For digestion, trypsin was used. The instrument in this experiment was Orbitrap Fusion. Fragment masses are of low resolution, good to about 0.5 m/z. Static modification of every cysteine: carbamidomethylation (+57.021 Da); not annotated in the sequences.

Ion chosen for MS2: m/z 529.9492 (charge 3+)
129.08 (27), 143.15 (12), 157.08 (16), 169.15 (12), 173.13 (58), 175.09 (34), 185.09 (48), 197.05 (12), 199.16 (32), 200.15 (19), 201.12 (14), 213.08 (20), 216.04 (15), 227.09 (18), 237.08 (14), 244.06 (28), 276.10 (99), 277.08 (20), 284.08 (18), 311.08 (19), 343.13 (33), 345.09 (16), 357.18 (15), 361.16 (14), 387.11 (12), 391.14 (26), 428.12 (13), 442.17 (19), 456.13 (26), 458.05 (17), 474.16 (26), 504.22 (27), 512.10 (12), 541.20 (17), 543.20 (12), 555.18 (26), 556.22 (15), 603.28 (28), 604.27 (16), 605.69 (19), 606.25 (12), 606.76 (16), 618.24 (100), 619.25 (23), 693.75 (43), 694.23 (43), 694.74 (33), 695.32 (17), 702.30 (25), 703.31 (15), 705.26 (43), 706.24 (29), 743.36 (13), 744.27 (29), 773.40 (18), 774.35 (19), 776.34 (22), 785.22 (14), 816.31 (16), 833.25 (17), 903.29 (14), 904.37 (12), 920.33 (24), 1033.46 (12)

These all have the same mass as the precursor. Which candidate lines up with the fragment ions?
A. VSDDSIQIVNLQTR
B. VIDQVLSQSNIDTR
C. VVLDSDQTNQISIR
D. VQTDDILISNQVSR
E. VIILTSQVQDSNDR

VIDQVLSQSNIDTR, listed as B.

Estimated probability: 0.99
Fragment annotation: 157.08 [y1-H2O], 175.09 [y1], 185.09 [a2], 213.08 [b2], 276.10 [y2], 391.14 [y3], 442.17 [b8^2], 456.13 [b4], 504.22 [y4], 543.20 [b10^2], 555.18 [b5], 618.24 [y5], 619.25 [y5 iso1], 705.26 [y6], 816.31 [y7-NH3], 833.25 [y7], 920.33 [y8], 1033.46 [y9]